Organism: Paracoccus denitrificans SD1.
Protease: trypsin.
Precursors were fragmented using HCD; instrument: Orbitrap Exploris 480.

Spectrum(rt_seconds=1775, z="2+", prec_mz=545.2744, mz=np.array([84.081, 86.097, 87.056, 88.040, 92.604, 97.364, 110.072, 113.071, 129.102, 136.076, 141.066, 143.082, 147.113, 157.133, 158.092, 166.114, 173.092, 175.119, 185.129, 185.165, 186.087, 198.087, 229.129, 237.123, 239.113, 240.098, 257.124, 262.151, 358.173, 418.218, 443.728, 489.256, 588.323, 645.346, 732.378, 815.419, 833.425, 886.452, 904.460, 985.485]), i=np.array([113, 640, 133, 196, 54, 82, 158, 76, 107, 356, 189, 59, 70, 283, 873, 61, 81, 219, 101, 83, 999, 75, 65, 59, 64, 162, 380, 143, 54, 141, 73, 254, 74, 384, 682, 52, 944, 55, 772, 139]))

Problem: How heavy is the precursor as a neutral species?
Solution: First m/z − 1.00728, then × 2: 1088.534 Da.

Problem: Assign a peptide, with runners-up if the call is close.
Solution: NAATSGVAGWR
Reliability: 99%
Could also be: nothing close

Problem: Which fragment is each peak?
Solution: 175.119 is y1 +R; 418.218 is y3 +GW; 489.256 is y4 +A; 588.323 is y5 +V; 645.346 is y6 +G; 732.378 is y7 +S; 833.425 is y8 +T; 904.460 is y9 +A; 186.087 is b2 +NA; 257.124 is b3 +A; 358.173 is b4 +T; 815.419 is y8-H2O; 886.452 is y9-H2O; 443.728 is y9-H2O++; 239.113 is b3-H2O; 240.098 is b3-NH3; 87.056 is a1; 158.092 is a2; 229.129 is a3; 143.082 is internal AA; 173.092 is internal AT

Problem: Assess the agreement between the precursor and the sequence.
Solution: Since the calculated m/z is 545.2754, the error works out to -1.9 ppm.

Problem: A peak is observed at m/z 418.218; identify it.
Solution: At m/z 418.218 the ion is y3, which denotes the last 3 residues (GWR), charge 1+.